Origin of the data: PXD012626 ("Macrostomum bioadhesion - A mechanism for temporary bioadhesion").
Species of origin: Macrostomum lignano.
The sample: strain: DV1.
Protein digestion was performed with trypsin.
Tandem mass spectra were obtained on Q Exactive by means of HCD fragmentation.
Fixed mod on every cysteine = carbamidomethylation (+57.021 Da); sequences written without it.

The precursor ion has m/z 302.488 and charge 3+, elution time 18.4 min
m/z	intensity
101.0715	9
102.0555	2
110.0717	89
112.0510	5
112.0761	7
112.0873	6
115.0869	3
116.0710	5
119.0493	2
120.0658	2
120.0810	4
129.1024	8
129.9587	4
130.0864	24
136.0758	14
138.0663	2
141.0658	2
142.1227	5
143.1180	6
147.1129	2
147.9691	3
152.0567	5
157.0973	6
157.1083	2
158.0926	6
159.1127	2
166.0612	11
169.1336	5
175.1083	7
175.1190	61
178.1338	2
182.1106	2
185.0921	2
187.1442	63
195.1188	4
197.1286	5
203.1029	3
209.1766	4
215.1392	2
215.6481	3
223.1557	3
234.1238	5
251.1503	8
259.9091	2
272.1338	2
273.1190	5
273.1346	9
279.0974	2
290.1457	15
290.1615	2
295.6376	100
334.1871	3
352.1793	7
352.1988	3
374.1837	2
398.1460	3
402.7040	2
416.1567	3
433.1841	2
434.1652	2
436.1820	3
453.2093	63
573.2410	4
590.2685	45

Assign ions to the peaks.
y1 (175.1190); y2 (290.1457); y3 (453.2093); y4 (590.2685); y4²⁺ (295.6376); y5²⁺ (352.1793); y6²⁺ (402.7040); b2 (203.1029); y1-H2O (157.1083); y1-NH3 (158.0926); y2-H2O (272.1338); y2-NH3 (273.1190); y3-NH3 (436.1820); y4-NH3 (573.2410); b2-H2O (185.0921); a2 (175.1083); int. TI-CO (187.1442); int. TI-H2O (197.1286); int. TI (215.1392); int. IH-CO (223.1557); int. IH (251.1503); int. YD (279.0974); int. TIH-H2O (334.1871); int. TIH (352.1988); int. HYD (416.1567); imm H (110.0717); imm R-NH3 (112.0873); imm Y (136.0758)

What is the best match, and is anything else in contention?
1. TTIHYDR, 0.99

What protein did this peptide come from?
RRM domain-containing protein (BOX15_Mlig001018g11, A0A267GLZ9), residues 104 to 110 (not unique: other genes encoding it, 1).

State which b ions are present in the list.
b2.